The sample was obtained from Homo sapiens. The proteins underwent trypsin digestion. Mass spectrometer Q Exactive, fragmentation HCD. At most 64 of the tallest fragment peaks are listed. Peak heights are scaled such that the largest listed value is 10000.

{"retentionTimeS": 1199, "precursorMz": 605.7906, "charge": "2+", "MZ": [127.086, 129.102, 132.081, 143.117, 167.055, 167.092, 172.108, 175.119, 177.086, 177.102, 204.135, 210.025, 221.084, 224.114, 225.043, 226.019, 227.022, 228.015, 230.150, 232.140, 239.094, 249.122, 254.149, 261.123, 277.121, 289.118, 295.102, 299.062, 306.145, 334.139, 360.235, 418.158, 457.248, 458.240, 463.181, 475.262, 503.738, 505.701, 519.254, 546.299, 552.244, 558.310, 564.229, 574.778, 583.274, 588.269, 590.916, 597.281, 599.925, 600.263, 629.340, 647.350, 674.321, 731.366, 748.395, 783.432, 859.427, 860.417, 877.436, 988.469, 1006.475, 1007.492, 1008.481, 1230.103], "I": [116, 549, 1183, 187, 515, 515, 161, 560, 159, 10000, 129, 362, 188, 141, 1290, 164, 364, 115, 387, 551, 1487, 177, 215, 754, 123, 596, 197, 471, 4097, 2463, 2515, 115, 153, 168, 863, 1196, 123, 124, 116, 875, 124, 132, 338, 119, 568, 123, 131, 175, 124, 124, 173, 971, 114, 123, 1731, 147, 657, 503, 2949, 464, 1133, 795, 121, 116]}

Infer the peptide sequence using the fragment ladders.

Precursor at m/z 605.7906 and 2+, hence neutral mass 1209.567 Da.

y ladder, starting at 19.018 for water plus a proton, read from the C-terminus:
y? 360.235: +341.217 = unidentified residues
y? 475.262: +115.027 = D
y? 546.299: +71.037 = A
y? 647.350: +101.051 = T
y? 748.395: +101.045 = T
y? 877.436: +129.041 = E
y? 1006.475: +129.039 = E
From the last y ion to the intact peptide (MH+): 204.10 = F with the terminal +57.02

With a proton (1.007) as the starting point, the b ladder from the N-terminus reads:
b2 334.139: +333.132 = a mass that would fit F + W, or M(+15.99) + W
b3 463.181: +129.042 = E
b4 564.229: +101.048 = T

So far the sequence reads [+57.0215]-FEETTAD(341.217 Da), with masses in place of the unread parts.

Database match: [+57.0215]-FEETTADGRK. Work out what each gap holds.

Gap 341.217 -> GRK (341.218)
Peptide mass: 1209.563 Da (calculated).

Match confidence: 85%
Labelled peaks: y3 +GRK 360.235 | y4 +D 475.262 | y5 +A 546.299 | y6 +T 647.350 | y7 +T 748.395 | y8 +E 877.436 | y9 +E 1006.475 | y9(2+) 503.738 | b2 +[+57.0215]-FE 334.139 | b3 +E 463.181 | b4 +T 564.229 | y1-H2O 129.102 | y4-H2O 457.248 | y4-NH3 458.240 | y6-H2O 629.340 | y7-NH3 731.366 | y8-H2O 859.427 | y8-NH3 860.417 | y9-H2O 988.469 | a1 177.102 | a2 306.145